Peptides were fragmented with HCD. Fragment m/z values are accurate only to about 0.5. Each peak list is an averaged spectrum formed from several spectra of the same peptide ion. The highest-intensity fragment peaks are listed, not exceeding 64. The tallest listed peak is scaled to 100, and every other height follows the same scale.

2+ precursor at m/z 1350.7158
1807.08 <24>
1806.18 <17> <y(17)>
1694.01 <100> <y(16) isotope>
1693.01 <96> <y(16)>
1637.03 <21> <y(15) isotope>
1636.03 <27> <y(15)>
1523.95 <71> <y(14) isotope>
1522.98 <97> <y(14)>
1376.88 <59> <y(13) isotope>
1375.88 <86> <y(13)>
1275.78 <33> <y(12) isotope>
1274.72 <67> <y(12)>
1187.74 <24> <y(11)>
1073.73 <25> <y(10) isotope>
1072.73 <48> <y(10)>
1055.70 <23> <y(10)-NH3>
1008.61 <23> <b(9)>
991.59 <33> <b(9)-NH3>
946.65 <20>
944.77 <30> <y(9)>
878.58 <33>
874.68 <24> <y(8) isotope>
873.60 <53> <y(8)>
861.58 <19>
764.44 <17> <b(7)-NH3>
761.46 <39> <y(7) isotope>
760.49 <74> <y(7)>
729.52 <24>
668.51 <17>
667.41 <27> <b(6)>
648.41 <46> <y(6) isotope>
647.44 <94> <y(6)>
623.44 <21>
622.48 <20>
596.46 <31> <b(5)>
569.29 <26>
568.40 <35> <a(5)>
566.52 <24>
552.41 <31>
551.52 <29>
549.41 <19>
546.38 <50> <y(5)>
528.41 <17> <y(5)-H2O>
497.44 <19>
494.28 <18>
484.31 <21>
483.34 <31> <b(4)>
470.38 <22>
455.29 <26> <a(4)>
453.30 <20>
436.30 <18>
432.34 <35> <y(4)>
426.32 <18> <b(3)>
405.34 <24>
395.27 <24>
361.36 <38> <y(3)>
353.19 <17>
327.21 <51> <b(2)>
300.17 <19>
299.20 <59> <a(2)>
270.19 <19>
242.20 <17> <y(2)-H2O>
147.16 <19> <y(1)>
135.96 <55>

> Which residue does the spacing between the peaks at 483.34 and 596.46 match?
The observed gap, 113.12, agrees with the residue mass of leucine or isoleucine (L/I), 113.08.

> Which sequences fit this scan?
YYVGLANNLGLFTSDQALLTNATLK - confident, 99%

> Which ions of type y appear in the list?
y1, y3, y4, y5, y6, y7, y8, y9, y10, y11, y12, y13, y14, y15, y16 and y17.